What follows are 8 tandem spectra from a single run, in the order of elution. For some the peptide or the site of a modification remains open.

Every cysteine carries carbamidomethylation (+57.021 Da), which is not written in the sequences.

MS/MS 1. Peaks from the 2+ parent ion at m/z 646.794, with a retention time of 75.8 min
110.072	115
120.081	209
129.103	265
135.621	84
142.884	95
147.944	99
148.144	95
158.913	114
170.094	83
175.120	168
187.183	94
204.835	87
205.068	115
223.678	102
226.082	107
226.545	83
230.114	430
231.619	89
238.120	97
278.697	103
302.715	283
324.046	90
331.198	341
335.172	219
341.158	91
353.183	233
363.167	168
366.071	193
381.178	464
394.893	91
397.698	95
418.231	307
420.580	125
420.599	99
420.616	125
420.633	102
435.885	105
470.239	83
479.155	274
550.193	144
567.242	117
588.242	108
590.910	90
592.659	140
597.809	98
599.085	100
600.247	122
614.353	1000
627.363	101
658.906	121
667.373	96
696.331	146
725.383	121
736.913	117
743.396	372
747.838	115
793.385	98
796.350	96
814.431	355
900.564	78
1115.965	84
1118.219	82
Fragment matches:
m/z 331.198: y3
m/z 418.231: y4
m/z 614.353: y6
m/z 743.396: y7
m/z 814.431: y8
m/z 366.071: b3
m/z 479.155: b4
m/z 550.193: b5
m/z 129.103: y1-H2O
m/z 725.383: y7-H2O
m/z 381.178: b4-H3PO4
m/z 597.809: p-H3PO4^2
Rank 1: [Gln->pyro-Glu]-QS[Phospho]SLAEPVSPSK
Certainty: 60%
Runners-up: [Gln->pyro-Glu]-QSS[Phospho]LAEPVSPSK (confidence 40%)

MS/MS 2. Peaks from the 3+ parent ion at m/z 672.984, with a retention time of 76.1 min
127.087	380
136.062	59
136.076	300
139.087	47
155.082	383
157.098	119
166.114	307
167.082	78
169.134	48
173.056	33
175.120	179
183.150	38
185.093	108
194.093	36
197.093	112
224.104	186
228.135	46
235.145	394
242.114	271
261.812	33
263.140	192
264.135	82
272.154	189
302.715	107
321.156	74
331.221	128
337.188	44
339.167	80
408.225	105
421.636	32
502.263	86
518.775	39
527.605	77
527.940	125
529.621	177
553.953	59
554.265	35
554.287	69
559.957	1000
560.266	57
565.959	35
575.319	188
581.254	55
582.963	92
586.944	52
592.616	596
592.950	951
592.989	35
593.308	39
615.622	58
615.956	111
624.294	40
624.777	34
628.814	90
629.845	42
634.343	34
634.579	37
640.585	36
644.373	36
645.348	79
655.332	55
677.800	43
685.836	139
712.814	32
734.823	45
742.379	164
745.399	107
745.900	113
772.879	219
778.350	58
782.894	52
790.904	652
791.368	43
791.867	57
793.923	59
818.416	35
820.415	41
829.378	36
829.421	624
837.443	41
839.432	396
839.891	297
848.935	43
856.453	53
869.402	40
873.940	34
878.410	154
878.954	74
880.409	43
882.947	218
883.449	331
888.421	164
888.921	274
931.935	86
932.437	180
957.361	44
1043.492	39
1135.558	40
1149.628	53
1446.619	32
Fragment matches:
m/z 175.120: y1
m/z 331.221: y2
m/z 166.114: y2^2
m/z 272.154: y4^2
m/z 957.361: y7
m/z 677.800: y11^2
m/z 734.823: y12^2
m/z 791.368: y13^2
m/z 839.891: y14^2
m/z 888.421: y15^2
m/z 592.616: y15^3
m/z 931.935: y16^2
m/z 155.082: b2
m/z 242.114: b3
m/z 339.167: b4
m/z 628.814: y11-H3PO4^2
m/z 685.836: y12-H3PO4^2
m/z 742.379: y13-H3PO4^2
m/z 790.904: y14-H3PO4^2
m/z 839.432: y15-H3PO4^2
m/z 882.947: y16-H3PO4^2
m/z 224.104: b3-H2O
m/z 321.156: b4-H2O
m/z 127.087: a2
m/z 593.308: internal PPLNGN
m/z 592.950: y15^3 isotope
m/z 791.867: y13^2 isotope
m/z 883.449: y16-H3PO4^2 isotope
m/z 888.921: y15^2 isotope
m/z 932.437: y16^2 isotope
Rank 1: GPSPPLNGNILSCS[Phospho]PDRR
Certainty: 85%
Runners-up: GPSPPLNGNILS[Phospho]CSPDRR (confidence 15%)
Calculated mass: 2015.9248 Da | Backbone bonds with an ion: 10 of 17

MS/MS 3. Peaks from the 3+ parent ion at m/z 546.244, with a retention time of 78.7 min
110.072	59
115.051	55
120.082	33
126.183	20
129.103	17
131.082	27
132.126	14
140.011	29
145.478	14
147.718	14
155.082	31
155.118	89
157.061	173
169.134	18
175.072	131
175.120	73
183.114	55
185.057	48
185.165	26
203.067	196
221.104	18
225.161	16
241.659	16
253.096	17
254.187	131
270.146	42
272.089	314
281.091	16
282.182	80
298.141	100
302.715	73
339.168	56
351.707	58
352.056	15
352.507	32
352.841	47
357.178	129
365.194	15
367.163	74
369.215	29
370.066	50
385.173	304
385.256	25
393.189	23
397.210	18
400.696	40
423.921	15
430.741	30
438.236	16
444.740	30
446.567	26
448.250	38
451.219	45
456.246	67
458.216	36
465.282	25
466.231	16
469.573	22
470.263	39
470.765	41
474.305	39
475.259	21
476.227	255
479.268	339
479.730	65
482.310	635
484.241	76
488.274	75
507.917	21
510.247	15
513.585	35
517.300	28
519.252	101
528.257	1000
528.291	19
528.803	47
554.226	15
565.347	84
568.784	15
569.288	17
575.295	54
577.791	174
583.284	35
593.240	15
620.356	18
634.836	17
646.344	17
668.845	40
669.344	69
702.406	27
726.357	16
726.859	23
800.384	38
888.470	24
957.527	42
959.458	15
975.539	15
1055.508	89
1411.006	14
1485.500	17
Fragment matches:
m/z 175.120: y1
m/z 385.256: y3
m/z 482.310: y4
m/z 241.659: y4^2
m/z 800.384: y6
m/z 400.696: y6^2
m/z 451.219: y7^2
m/z 479.730: y8^2
m/z 1055.508: y9
m/z 528.257: y9^2
m/z 577.791: y10^2
m/z 203.067: b2
m/z 370.066: b3
m/z 465.282: y4-NH3
m/z 565.347: y5-H3PO4
m/z 702.406: y6-H3PO4
m/z 351.707: y6-H3PO4^2
m/z 430.741: y8-H3PO4^2
m/z 957.527: y9-H3PO4
m/z 479.268: y9-H3PO4^2
m/z 519.252: y9-H2O^2
m/z 528.803: y10-H3PO4^2
m/z 568.784: y10-H2O^2
m/z 668.845: y12-H3PO4^2
m/z 726.357: y13-H3PO4^2
m/z 185.057: b2-H2O
m/z 272.089: b3-H3PO4
m/z 352.056: b3-H2O
m/z 385.173: b4-H3PO4
m/z 484.241: b5-H3PO4
m/z 175.072: a2
m/z 513.585: p-H3PO4^3
m/z 155.082: internal PG
m/z 253.096: internal S[Phospho]L-CO
m/z 281.091: internal S[Phospho]L
m/z 393.189: internal PGTH
m/z 110.072: H immonium
m/z 569.288: y10-H2O^2 isotope
m/z 726.859: y13-H3PO4^2 isotope
Rank 1: SDS[Phospho]LVPGTHT[Phospho]PPIR
Certainty: 98%
Calculated mass: 1635.7059 Da | Backbone bonds with an ion: 10 of 13

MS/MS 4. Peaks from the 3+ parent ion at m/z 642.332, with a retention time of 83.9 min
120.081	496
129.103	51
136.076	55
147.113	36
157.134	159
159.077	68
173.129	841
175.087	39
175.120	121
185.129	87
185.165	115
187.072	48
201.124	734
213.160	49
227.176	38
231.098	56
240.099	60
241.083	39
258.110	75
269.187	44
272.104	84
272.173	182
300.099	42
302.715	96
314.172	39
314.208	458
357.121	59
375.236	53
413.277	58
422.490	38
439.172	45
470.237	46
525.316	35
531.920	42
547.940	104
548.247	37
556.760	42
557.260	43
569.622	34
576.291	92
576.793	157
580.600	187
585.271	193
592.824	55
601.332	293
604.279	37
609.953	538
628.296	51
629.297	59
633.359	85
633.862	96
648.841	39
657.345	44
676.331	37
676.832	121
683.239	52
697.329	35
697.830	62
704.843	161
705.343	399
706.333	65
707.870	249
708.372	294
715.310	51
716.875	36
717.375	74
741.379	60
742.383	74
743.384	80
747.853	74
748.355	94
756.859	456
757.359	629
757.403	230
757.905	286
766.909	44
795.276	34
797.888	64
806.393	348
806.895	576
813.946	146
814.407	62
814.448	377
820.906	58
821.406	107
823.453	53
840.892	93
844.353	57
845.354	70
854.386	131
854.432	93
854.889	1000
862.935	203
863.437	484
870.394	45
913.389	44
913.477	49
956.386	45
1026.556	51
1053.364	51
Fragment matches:
m/z 175.120: y1
m/z 375.236: y3
m/z 601.332: y5
m/z 556.760: y9^2
m/z 585.271: y10^2
m/z 706.333: y12^2
m/z 756.859: y13^2
m/z 806.393: y14^2
m/z 862.935: y15^2
m/z 201.124: b2
m/z 314.208: b3
m/z 413.277: b4
m/z 548.247: y9-NH3^2
m/z 592.824: y11-H3PO4^2
m/z 657.345: y12-H3PO4^2
m/z 697.329: y12-H2O^2
m/z 707.870: y13-H3PO4^2
m/z 747.853: y13-H2O^2
m/z 757.403: y14-H3PO4^2
m/z 813.946: y15-H3PO4^2
m/z 173.129: a2
m/z 557.260: y9^2 isotope
m/z 708.372: y13-H3PO4^2 isotope
m/z 748.355: y13-H2O^2 isotope
m/z 757.359: y13^2 isotope
m/z 757.905: y14-H3PO4^2 isotope
m/z 806.895: y14^2 isotope
Rank 1: SLLVTELGSSRT[Phospho]PETVR
Certainty: 60%
Runners-up: SLLVTELGS[Phospho]SRTPETVR (confidence 20%); SLLVTELGSS[Phospho]RTPETVR (confidence 20%)

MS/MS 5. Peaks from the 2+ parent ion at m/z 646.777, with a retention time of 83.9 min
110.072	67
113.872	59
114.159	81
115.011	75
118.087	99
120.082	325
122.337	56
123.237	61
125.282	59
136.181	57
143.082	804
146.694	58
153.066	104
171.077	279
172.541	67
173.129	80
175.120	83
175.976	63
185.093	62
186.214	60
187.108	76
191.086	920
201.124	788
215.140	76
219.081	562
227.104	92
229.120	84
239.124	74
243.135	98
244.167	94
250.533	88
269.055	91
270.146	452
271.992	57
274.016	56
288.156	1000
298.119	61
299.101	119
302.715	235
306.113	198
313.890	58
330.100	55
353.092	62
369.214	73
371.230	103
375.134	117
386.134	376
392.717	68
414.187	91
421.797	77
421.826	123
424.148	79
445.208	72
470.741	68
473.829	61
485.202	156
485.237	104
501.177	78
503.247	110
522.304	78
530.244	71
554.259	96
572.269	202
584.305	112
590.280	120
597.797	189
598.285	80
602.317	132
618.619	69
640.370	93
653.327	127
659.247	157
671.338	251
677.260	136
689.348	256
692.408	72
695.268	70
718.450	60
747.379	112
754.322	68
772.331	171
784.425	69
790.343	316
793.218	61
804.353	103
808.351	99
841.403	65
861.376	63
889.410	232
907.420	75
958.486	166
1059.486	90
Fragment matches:
m/z 118.087: y1
m/z 299.101: y2
m/z 386.134: y3
m/z 485.202: y4
m/z 598.285: y5
m/z 219.081: b2
m/z 306.113: b3
m/z 695.268: b8
m/z 808.351: b9
m/z 907.420: b10
m/z 201.124: y2-H3PO4
m/z 288.156: y3-H3PO4
m/z 375.134: b4-H2O
m/z 677.260: b8-H2O
m/z 790.343: b9-H2O
m/z 889.410: b10-H2O
m/z 191.086: a2
m/z 187.108: internal VS
m/z 215.140: internal TL
m/z 269.055: internal ST[Phospho]
m/z 371.230: internal GTLV
Rank 1: SMSSGSGTLVST[Phospho]V
Certainty: 98%
Calculated mass: 1291.5367 Da | Backbone bonds with an ion: 7 of 12

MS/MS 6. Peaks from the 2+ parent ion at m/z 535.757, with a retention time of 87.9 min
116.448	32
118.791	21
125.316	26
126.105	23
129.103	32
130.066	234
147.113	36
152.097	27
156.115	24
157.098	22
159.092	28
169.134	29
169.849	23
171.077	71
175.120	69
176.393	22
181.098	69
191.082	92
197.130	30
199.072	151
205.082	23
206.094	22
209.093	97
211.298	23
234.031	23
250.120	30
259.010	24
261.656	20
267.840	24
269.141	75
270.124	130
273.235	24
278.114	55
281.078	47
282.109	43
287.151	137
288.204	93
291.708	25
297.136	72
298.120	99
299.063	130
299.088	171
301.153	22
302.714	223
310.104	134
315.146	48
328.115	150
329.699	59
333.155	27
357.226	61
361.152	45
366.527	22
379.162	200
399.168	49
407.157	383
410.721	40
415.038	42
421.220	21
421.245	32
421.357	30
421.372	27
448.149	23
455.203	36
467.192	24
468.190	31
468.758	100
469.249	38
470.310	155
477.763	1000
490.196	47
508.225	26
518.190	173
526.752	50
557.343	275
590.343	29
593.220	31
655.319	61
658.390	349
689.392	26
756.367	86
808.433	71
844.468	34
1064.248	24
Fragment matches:
m/z 175.120: y1
m/z 288.204: y2
m/z 455.203: y3
m/z 655.319: y5
m/z 756.367: y6
m/z 315.146: b2
m/z 357.226: y3-H3PO4
m/z 470.310: y4-H3PO4
m/z 557.343: y5-H3PO4
m/z 658.390: y6-H3PO4
m/z 329.699: y6-H3PO4^2
m/z 844.468: y7-H3PO4
m/z 297.136: b2-H2O
m/z 298.120: b2-NH3
m/z 399.168: b3-NH3
m/z 287.151: a2
m/z 526.752: p-H2O^2
m/z 159.092: W immonium
Rank 1: QWTSLS[Phospho]LR
Certainty: 99%
Calculated mass: 1069.4958 Da | Backbone bonds with an ion: 5 of 7

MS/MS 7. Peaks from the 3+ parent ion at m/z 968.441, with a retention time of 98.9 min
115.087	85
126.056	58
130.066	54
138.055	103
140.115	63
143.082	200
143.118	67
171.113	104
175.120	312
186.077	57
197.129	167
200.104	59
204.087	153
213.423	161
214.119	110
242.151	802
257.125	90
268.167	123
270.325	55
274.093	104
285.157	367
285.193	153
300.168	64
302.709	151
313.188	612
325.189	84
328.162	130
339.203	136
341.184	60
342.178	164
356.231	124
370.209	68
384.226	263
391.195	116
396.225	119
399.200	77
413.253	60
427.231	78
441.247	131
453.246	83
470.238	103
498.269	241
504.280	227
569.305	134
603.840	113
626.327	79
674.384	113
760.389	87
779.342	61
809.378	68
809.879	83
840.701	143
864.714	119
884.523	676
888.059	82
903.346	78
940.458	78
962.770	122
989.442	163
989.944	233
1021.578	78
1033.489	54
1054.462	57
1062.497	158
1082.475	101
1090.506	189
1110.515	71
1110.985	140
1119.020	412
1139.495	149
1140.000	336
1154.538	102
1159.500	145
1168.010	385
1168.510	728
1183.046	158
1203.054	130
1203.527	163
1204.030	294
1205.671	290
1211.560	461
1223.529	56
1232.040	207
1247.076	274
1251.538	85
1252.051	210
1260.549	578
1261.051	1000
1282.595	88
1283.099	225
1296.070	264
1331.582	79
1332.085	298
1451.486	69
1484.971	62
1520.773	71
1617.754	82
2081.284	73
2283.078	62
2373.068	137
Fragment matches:
m/z 175.120: y1
m/z 391.195: y3
m/z 504.280: y4
m/z 674.384: y6
m/z 884.523: y8
m/z 1021.578: y9
m/z 1205.671: y11
m/z 1617.754: y15
m/z 809.378: y15^2
m/z 989.442: y19^2
m/z 1082.475: y21^2
m/z 1110.985: y22^2
m/z 1139.495: y23^2
m/z 1168.010: y24^2
m/z 1203.527: y25^2
m/z 1232.040: y26^2
m/z 1260.549: y27^2
m/z 1296.070: y28^2
m/z 1331.582: y29^2
m/z 888.059: y29^3
m/z 143.082: b2
m/z 242.151: b3
m/z 313.188: b4
m/z 384.226: b5
m/z 441.247: b6
m/z 498.269: b7
m/z 569.305: b8
m/z 626.327: b9
m/z 760.389: y15-H3PO4^2
m/z 940.458: y19-H3PO4^2
m/z 1033.489: y21-H3PO4^2
m/z 1090.506: y23-H3PO4^2
m/z 1119.020: y24-H3PO4^2
m/z 1159.500: y24-NH3^2
m/z 1154.538: y25-H3PO4^2
m/z 1183.046: y26-H3PO4^2
m/z 1223.529: y26-NH3^2
m/z 1211.560: y27-H3PO4^2
m/z 1251.538: y27-H2O^2
m/z 1247.076: y28-H3PO4^2
m/z 1282.595: y29-H3PO4^2
m/z 115.087: a2
m/z 285.193: a4
m/z 356.231: a5
m/z 413.253: a6
m/z 962.770: p-NH3^3
m/z 143.118: internal AV-CO
m/z 171.113: internal AV
m/z 200.104: internal AAG
m/z 257.125: internal AAGG
m/z 268.167: internal PLG
m/z 809.879: y15^2 isotope
m/z 989.944: y19^2 isotope
m/z 1140.000: y23^2 isotope
m/z 1168.510: y24^2 isotope
m/z 1204.030: y25^2 isotope
m/z 1261.051: y27^2 isotope
m/z 1283.099: y29-H3PO4^2 isotope
Rank 1: AAVAAGGAGGGGEGSTDGGMS[Phospho]PSHPLGILTDR
Certainty: 98%
Calculated mass: 2902.2917 Da | Backbone bonds with an ion: 19 of 31

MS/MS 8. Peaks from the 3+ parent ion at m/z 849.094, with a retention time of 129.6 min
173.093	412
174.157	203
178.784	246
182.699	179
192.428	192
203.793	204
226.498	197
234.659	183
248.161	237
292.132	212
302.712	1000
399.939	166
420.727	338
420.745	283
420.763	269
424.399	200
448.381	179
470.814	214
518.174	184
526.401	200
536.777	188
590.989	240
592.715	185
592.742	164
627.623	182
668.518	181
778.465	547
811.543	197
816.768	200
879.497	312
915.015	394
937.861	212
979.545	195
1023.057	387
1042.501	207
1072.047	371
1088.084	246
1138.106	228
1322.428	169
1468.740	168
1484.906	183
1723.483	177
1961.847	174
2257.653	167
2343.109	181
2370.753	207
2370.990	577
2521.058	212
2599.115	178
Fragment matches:
m/z 248.161: y2
m/z 778.465: y14^2
m/z 879.497: y16^2
m/z 915.015: y17^2
m/z 1072.047: y19^2
m/z 173.093: b2
m/z 979.545: y18-H2O^2
m/z 1023.057: y19-H3PO4^2
m/z 1138.106: y21-H3PO4^2
Rank 1: TATES[Phospho]FASDPILYRPVAVALDTK
Certainty: 85%
Calculated mass: 2544.2513 Da | Backbone bonds with an ion: 6 of 22

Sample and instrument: Organism: Homo sapiens. Cryostat sections lysed in SDS/DTT, alkylated, ethanol precipitated; lysines chemically acetylated with NAS-d3 for global/acetylome, or Fe(III)-IMAC phosphopeptide enrichment; tryptic digestion; nanoLC C18 on Q Exactive HF-X, top20 or top15 DDA. The sample: material: brain tissue, perirhinal cortex; clinical group: Alzheimer's disease (Braak stage III-IV); extract: Fe(III)-IMAC phosphopeptide enrichment. Enzyme: trypsin. Peptides were fragmented with HCD.